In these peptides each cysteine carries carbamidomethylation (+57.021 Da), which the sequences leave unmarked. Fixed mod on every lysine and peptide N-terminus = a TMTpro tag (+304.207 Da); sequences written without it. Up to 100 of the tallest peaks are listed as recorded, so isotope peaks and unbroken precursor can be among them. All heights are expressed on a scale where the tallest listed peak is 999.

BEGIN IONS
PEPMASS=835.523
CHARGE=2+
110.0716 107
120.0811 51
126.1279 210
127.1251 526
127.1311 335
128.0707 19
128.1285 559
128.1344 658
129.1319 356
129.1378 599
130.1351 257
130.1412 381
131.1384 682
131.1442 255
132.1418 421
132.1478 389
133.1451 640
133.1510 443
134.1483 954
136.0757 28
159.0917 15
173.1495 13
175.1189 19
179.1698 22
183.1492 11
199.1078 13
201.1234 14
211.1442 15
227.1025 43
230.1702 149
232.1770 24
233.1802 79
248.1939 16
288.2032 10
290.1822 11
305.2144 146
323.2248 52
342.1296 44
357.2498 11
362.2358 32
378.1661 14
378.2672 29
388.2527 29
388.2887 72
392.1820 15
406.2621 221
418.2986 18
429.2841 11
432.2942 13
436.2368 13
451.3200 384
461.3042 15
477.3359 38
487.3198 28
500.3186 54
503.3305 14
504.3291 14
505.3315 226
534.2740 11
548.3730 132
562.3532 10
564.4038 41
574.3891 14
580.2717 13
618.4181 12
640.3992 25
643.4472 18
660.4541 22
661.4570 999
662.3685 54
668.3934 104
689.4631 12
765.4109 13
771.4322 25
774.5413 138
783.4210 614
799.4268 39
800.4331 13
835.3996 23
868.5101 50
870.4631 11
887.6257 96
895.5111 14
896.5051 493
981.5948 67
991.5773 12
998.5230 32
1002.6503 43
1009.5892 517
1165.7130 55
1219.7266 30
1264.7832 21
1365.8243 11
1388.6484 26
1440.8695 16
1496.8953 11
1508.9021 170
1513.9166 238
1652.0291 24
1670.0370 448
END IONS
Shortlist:
* TVYDLLPLK: very high, 99%
Modified residues: only the fixed ones; Formula: C67[13C]14H134N12[15N]4O20; Theoretical neutral mass: 1669.0311 Da; Explained intensity: 87%; Bond coverage: 8 of 8; From protein: Alpha-2-macroglobulin (LOC103057914, A0A9F5J5F3); Taxon: Python bivittatus; Neutral mass: 1669.031 Da
What each peak is:
126.13 tag reporter
127.13 tag reporter
127.13 tag reporter
128.13 tag reporter
128.13 tag reporter
129.13 tag reporter
129.14 tag reporter
130.14 tag reporter
130.14 tag reporter
131.14 tag reporter
131.14 tag reporter
132.14 tag reporter
132.15 tag reporter
133.15 tag reporter
133.15 tag reporter
134.15 tag reporter
136.08 imm(Y)
183.15 internal-LP-CO
211.14 internal-LP
305.21 intact tag
378.17 internal-VYD
378.27 a1
392.18 internal-YDL
406.26 b1
451.32 y1
477.34 a2
487.32 b2-H2O
505.33 b2
564.40 y2
640.40 a3
643.45 y3-H2O
661.46 y3
668.39 b3
765.41 b4-H2O
774.54 y4
783.42 b4
868.51 a5
887.63 y5
896.51 b5
981.59 a6
991.58 b6-H2O
1002.65 y6
1009.59 b6
1165.71 y7
1219.73 b8
1264.78 y8
1670.04 prec

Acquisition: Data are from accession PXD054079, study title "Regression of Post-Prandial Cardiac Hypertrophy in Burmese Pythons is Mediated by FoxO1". Origin (species): Python bivittatus. Sample conditions: material: heart ventricle tissue; mixed: pooled feeding timepoints (TMT multiplex). Enzyme: trypsin. Spectrometer: Q Exactive HF-X. Fragment peaks have been charge-reduced to 1+ wherever their charge could be determined.